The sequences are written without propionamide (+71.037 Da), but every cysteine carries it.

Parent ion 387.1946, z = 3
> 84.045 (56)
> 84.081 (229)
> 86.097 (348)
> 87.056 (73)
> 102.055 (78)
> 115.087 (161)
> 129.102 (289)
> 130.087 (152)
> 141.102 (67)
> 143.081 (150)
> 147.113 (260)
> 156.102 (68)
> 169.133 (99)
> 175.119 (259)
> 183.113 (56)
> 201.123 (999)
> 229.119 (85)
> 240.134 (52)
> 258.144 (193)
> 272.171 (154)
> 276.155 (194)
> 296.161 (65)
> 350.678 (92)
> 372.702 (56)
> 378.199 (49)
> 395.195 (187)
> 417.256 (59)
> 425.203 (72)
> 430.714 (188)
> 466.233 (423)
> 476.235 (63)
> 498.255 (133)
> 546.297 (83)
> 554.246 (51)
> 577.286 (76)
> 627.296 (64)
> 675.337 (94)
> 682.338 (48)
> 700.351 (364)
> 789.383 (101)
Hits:
1. DIAANEENRK: 0.99
PTMs: none | Calculated mass: 1158.5629 Da | Error: -0.8 ppm | Backbone bonds with an ion: 7 of 9 | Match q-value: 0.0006 | Source protein: Adapter SH3BGRL (SH3BGRL, Q58DU7) | Neutral mass: 1158.562 Da | Residues the ladder does not order: D1-I2, N8-R9
Ions assigned: 84.045 (immonium E-H2O), 84.081 (immonium K-NH3), 86.097 (immonium L/I), 87.056 (immonium N), 102.055 (immonium E), 115.087 (int(AA-CO)), 129.102 (y1-H2O), 130.087 (y1-NH3), 143.081 (int(AA)), 147.113 (y1), 201.123 (a2), 229.119 (b2), 395.195 (y6++), 417.256 (y3), 430.714 (y7++), 466.233 (y8++), 546.297 (y4), 675.337 (y5), 789.383 (y6)

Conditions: The origin of the sample is Bos taurus. For digestion, trypsin was used. Acquired on Q Exactive HF.